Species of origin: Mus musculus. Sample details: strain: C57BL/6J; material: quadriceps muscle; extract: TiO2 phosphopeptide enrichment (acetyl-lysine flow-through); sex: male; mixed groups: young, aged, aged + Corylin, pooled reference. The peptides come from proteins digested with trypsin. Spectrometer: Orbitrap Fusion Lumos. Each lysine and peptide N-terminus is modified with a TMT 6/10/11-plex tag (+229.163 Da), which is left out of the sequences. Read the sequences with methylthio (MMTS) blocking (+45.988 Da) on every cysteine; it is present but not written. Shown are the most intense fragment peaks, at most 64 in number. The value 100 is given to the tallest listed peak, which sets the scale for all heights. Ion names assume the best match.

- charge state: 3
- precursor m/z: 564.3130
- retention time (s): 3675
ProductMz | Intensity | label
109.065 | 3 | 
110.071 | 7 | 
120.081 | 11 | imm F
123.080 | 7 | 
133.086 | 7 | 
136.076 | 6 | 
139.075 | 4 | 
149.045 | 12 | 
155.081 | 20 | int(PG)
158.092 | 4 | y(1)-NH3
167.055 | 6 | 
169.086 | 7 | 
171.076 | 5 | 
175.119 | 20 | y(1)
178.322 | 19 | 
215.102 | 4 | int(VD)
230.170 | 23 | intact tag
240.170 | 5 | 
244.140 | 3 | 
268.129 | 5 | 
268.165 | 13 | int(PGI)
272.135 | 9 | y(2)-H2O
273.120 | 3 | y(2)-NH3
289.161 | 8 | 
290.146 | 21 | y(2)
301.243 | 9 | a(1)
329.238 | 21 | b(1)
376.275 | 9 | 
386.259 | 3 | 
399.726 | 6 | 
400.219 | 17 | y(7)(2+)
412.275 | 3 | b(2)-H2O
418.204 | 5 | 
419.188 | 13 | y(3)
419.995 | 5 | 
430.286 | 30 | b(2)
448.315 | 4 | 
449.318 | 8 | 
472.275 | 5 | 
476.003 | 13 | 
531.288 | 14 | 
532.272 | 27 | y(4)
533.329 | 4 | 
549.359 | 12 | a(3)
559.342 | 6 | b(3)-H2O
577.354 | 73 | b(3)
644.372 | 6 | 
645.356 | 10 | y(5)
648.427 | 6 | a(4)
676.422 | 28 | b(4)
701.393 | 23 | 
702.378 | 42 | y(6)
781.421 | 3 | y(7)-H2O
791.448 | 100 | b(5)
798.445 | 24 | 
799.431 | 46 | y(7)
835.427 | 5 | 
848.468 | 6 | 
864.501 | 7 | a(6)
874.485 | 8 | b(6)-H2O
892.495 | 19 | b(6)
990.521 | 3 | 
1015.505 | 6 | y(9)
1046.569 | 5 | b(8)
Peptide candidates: {"VTFVDTPGIIEN(deam)R": 0.98}
Modified residues: deamidation on N12 | Cleavages seen: 12 of 12 | Taxon: Mus musculus